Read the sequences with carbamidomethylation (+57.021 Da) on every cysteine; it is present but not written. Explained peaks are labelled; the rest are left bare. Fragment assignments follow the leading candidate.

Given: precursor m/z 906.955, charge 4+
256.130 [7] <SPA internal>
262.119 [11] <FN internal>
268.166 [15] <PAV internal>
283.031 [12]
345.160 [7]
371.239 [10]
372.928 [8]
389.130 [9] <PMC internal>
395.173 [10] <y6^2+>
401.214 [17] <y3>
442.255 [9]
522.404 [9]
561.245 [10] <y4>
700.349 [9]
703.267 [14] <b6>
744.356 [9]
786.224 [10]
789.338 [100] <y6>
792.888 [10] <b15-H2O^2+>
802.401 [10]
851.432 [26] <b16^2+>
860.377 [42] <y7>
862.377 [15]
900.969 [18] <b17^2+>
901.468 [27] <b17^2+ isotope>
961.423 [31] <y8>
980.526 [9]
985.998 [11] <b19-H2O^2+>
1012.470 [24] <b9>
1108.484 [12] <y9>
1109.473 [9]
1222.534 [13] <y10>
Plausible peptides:
- DYSAEHPLVPHGLSVVVTSPAVFNFTAPMCPER, 90%
Chemical formula: C163H246N42O48S2
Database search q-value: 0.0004
Neutral mass: 3623.791 Da

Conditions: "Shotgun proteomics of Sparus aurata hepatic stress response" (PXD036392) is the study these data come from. The sample under study is from Sparus aurata. Protease for the digest: trypsin. The instrument in this experiment was Q Exactive.